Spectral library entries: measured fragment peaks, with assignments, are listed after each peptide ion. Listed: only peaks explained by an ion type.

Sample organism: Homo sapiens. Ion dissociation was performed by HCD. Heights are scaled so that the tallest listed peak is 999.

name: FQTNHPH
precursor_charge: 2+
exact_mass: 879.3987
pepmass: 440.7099
peak_list:
  110.072: 180  # immonium H
  120.082: 999  # immonium F
  156.078: 214  # y1
  235.120: 341  # y2-H2O
  252.110: 20  # int(NH)
  253.131: 552  # y2
  259.109: 115  # b2-NH3
  276.136: 218  # b2
  335.151: 20  # int(TNH-H2O)
  349.163: 30  # int(NHP)
  353.159: 240  # int(TNH)
  358.170: 69  # y6-H2O^2
  358.663: 182  # y6-NH3^2
  367.176: 23  # y6^2
  372.181: 22  # y3-H2O
  390.190: 32  # y3
  504.237: 61  # y4
  588.258: 58  # y5-NH3
  600.291: 22  # a5
  605.283: 553  # y5
  628.285: 26  # b5
  715.335: 73  # y6-H2O
  716.315: 179  # y6-NH3
  733.343: 33  # y6
Confidence: very high

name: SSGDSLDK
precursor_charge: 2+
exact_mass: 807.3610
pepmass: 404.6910
peak_list:
  129.103: 75  # y1-H2O
  130.087: 47  # y1-NH3
  147.078: 442  # a2
  147.114: 151  # y1
  175.072: 317  # b2
  262.141: 176  # y2
  375.229: 44  # y3
  462.257: 192  # y4
  577.281: 159  # y5
  634.308: 999  # y6
  703.326: 41  # y7-H2O
  721.338: 289  # y7
Confidence: very high